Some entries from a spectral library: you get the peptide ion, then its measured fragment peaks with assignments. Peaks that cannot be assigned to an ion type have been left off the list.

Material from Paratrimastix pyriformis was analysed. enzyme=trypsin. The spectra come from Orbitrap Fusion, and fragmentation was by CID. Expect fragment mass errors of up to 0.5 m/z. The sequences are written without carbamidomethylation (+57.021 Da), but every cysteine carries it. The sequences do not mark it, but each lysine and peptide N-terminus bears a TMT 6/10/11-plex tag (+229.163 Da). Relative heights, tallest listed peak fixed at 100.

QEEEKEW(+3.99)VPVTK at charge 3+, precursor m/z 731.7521
376.33; 4 y1 | 477.30; 7 y2 | 478.25; 2 y2 isotope | 487.32; 4 b2 | 552.06; 4 b5++ | 576.41; 2 y3 | 616.60; 19 b6++ | 673.44; 74 y4 | 674.56; 31 y4 isotope | 711.64; 72 b7++ |
725.15; 5 y8++ | 745.29; 3 b4 | 761.23; 100 b8++ | 772.46; 5 y5 | 773.53; 3 y5 isotope | 789.75; 5 y9++ | 945.57; 2 y6-NH3 | 962.77; 3 y6 | 963.66; 3 y6 isotope
Confidence in the match: 0.90

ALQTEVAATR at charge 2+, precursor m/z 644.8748
259.22; 9 y5++ or y2-NH3 | 273.26; 16 a1 | 301.24; 46 b1 | 330.20; 11 y3-NH3 | 347.22; 6 y3 | 414.35; 40 b2 | 418.27; 14 y4 | 500.34; 5 y5-NH3 | 514.23; 7 a3 | 517.31; 79 y5 |
518.33; 6 y5 isotope | 542.38; 44 b3 | 543.25; 4 b3 isotope | 615.36; 8 a4 | 625.34; 10 b4-H2O | 636.06; 88 precursor-H2O++ | 744.44; 9 a5 | 747.34; 43 y7 | 754.49; 5 b5-H2O | 772.43; 100 b5 |
843.50; 4 a6 | 857.48; 15 y8-H2O | 871.52; 51 b6 | 875.45; 47 y8 | 942.62; 52 b7 | 988.67; 79 y9 | 1013.56; 37 b8 | 1014.38; 6 b8 isotope | 1096.72; 6 b9-H2O | 1114.72; 28 b9
Confidence in the match: 0.99

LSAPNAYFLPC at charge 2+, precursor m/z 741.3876
276.19; 57 y2 | 389.16; 8 y3 | 536.20; 2 y4 | 699.39; 2 y5 | 783.44; 3 b6 | 946.55; 5 b7 | 981.51; 1 y8 | 1093.65; 11 b8 | 1094.55; 2 b8 isotope | 1206.73; 100 b9 |
1207.88; 13 b9 isotope
Confidence in the match: 0.99

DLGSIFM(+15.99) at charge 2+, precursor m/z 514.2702
166.11; 29 y1 | 313.17; 86 y2 | 345.19; 3 b1 | 426.24; 6 y3 | 458.28; 3 b2 | 505.16; 44 precursor-H2O++ | 602.37; 11 b4 | 715.36; 100 b5 | 862.54; 81 b6
Confidence in the match: 0.99